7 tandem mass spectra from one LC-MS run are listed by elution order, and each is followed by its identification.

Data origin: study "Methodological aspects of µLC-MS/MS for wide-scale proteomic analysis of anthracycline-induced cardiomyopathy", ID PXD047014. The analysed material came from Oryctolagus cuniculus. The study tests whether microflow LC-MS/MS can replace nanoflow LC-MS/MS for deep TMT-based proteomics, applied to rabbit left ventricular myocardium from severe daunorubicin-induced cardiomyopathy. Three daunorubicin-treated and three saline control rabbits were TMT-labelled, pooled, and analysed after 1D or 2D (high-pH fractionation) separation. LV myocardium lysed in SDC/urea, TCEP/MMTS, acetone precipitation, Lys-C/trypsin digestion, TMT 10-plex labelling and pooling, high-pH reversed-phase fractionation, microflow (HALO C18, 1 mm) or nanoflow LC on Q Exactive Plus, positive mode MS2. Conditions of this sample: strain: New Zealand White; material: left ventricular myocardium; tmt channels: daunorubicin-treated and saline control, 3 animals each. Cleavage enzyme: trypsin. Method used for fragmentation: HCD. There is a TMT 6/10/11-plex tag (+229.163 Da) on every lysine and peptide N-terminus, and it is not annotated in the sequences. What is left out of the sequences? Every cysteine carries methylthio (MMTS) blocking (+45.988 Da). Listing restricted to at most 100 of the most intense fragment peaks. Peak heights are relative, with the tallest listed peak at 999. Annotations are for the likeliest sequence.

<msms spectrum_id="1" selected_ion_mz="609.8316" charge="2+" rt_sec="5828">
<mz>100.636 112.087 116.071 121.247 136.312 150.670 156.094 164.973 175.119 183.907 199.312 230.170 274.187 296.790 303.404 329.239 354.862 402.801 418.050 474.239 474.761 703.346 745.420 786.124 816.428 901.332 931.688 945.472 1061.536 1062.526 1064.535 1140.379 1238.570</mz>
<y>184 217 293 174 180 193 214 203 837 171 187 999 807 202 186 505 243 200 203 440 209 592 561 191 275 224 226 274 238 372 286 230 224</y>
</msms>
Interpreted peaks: y1 +R at 175.119, y2 +V at 274.187, y7 at 745.420, b2 +ED at 474.239, b5 +TAG at 703.346, b6 +L at 816.428, b7 +E at 945.472, immonium R-NH3 at 112.087, cleaved tag at 230.170
Likeliest peptide: EDTAGLEVR
Conf.: 99%
Molecular formula: C48[13C]4H88N13[15N]O19
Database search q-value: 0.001
From protein: Alpha-1-B glycoprotein (A1BG, G1SYM4)

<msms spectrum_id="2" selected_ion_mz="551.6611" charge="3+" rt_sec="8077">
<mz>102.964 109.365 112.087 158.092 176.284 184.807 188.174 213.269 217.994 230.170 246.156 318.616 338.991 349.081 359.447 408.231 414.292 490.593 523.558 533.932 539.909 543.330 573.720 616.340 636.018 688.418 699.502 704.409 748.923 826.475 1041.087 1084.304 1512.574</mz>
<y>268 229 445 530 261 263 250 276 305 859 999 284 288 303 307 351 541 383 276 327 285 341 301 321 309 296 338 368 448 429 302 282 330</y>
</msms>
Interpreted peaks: y2 +AR at 246.156, y6 at 616.340, y8 +PL at 826.475, b2 +LA at 414.292, b3 +E at 543.330, b11++ at 704.409, y1-NH3 at 158.092, immonium R-NH3 at 112.087, cleaved tag at 230.170
Likeliest peptide: LAEQRPLAGIEAR
Conf.: 90%
Molecular formula: C69[13C]4H126N21[15N]O21
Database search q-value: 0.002
From protein: Coiled-coil domain containing 13 (HHATL, A0A5F9CHT8)

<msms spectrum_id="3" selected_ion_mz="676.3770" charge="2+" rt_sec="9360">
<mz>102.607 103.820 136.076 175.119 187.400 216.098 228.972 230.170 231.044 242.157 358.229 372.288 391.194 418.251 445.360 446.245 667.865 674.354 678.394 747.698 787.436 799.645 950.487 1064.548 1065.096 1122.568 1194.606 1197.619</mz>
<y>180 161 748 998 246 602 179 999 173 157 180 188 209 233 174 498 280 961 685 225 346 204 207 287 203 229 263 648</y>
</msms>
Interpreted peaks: y1 +R at 175.119, y5 at 678.394, b2 +SE at 446.245, b4 +ID at 674.354, b5 +L at 787.436, b7 +YN at 1064.548, a2 at 418.251, p-NH3++ at 667.865, immonium Y at 136.076, cleaved tag at 230.170
Likeliest peptide: SEIDLYNIR
Conf.: 99%
Molecular formula: C57[13C]4H99N14[15N]O19
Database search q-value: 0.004
From protein: Annexin (ANXA5, G1TED6)

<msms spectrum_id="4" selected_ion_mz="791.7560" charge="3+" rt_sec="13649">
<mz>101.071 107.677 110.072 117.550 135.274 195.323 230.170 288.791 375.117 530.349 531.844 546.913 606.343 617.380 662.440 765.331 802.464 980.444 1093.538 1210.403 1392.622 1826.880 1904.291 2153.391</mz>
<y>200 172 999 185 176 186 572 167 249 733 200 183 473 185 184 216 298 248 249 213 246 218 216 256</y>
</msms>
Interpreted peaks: y3 +PGK at 530.349, y4 +S at 617.380, y6 +AN at 802.464, b3 +QFT at 606.343, b6 +PCQ at 980.444, b7 +L at 1093.538, b14-NH3 at 1826.880, internal-PCQ at 375.117, immonium Q at 101.071, immonium H at 110.072, cleaved tag at 230.170
Likeliest peptide: QFTPCQLLIDHANSPGK
Conf.: 90%
Molecular formula: C99[13C]8H171N25[15N]2O29S2
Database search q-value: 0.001
From protein: Trifunctional enzyme subunit alpha, mitochondrial (HADHA, G1SXX5)

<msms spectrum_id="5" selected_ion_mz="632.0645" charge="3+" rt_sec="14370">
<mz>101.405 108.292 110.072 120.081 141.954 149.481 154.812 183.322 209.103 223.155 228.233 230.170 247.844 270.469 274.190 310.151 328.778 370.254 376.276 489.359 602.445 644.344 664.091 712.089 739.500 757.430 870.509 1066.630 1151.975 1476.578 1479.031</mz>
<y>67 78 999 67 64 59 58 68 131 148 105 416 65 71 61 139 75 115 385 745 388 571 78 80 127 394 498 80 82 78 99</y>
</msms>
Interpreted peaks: y1 +K at 376.276, y2 +L at 489.359, y3 +I at 602.445, y4 +H at 739.500, y4++ at 370.254, b4 at 644.344, b5 +I at 757.430, b6 +L at 870.509, b8-H2O at 1066.630, internal-AH at 209.103, internal-TAH at 310.151, immonium H at 110.072, cleaved tag at 230.170
Likeliest peptide: IGEDILITAHILK
Conf.: 99%
Molecular formula: C82[13C]8H154N18[15N]2O23
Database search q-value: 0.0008
From protein: Acyl-coenzyme A thioesterase 13 (G1T641)

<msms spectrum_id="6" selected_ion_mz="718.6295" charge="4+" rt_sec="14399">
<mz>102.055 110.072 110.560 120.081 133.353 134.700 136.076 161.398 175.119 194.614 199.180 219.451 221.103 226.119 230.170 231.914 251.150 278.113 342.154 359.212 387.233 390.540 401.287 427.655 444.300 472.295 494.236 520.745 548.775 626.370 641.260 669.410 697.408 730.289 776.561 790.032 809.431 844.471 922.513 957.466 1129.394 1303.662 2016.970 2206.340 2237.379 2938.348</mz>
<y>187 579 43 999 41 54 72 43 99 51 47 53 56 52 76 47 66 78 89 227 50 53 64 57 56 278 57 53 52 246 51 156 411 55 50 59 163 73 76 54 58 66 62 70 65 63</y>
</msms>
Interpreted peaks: y1 +R at 175.119, y3 +II at 401.287, y6 +YNM at 809.431, y7 +L at 922.513, b1 +E at 359.212, b2 +L at 472.295, b4 +PG at 626.370, b5 +A at 697.408, b6 +F at 844.471, a2 at 444.300, a5 at 669.410, internal-PGA at 226.119, internal-HL at 251.150, internal-YN at 278.113, internal-GFH at 342.154, internal-HLNE at 494.236, immonium E at 102.055, immonium H at 110.072, immonium F at 120.081, immonium Y at 136.076, cleaved tag at 230.170
Likeliest peptide: ELPGAFEAAGFHLNEHLYNMIIR
Conf.: 90%
Molecular formula: C129[13C]4H200N33[15N]O35S
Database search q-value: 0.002
From protein: Calpain small subunit 1 (CAPNS1, P06813)

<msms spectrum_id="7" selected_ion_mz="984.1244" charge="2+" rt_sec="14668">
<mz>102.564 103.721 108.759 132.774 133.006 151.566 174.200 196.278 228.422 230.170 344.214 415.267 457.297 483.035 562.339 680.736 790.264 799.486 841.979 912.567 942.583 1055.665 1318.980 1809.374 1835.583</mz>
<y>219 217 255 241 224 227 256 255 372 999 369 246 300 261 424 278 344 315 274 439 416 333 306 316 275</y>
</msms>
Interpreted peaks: y3 +GEK at 562.339, y7 at 942.583, y8 +L at 1055.665, b1 +N at 344.214, b2 +L at 457.297, b6 at 799.486, b7 +I at 912.567, cleaved tag at 230.170
Likeliest peptide: NLAGTLILPLGIGEK
Conf.: 90%
Molecular formula: C85[13C]8H161N19[15N]2O24
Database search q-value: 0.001
From protein: C1q domain-containing protein (LOC100352491, G1TZA1)